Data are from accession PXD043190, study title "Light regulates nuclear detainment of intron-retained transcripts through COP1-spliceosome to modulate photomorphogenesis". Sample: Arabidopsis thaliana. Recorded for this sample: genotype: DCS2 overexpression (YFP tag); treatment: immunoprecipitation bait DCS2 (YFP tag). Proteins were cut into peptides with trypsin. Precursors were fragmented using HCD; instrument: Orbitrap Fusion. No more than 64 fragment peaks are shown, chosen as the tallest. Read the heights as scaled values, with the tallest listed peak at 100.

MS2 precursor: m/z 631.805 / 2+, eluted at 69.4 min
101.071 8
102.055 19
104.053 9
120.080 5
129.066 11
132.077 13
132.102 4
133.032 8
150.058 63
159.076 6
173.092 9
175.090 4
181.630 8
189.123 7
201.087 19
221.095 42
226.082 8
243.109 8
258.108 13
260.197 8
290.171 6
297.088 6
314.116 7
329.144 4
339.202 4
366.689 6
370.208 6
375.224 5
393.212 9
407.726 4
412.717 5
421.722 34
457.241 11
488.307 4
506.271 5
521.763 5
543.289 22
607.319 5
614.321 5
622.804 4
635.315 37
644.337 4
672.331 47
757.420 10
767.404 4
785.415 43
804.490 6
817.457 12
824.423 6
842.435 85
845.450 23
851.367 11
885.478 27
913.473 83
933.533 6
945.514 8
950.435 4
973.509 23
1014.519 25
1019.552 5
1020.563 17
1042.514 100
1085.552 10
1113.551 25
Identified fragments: 150.058 -> y1 +M, 221.095 -> y2 +A, 543.289 -> b5, 672.331 -> b6 +E, 785.415 -> b7 +L, 393.212 -> b7++, 842.435 -> b8 +G, 421.722 -> b8++, 913.473 -> b9 +A, 457.241 -> b9++, 1042.514 -> b10 +E, 521.763 -> b10++, 1113.551 -> b11 +A, 767.404 -> b7-H2O, 824.423 -> b8-H2O, 412.717 -> b8-H2O++, 644.337 -> a6, 757.420 -> a7, 885.478 -> a9, 1014.519 -> a10, 1085.552 -> a11, 622.804 -> p-H2O++, 101.071 -> internal GA-CO, 129.066 -> internal GA, 173.092 -> internal AE-CO, 201.087 -> internal AE, 258.108 -> internal GAE, 329.144 -> internal GAEA, 102.055 -> imm. E, 104.053 -> imm. M
Interpretation: RGLTDELGAEAM - 99%
Modified residues: none; Share of listed intensity explained: 72%; Observed mass: 1261.595 Da; Termini: one end was not made by the enzyme; Order not shown by the fragments: R1-D5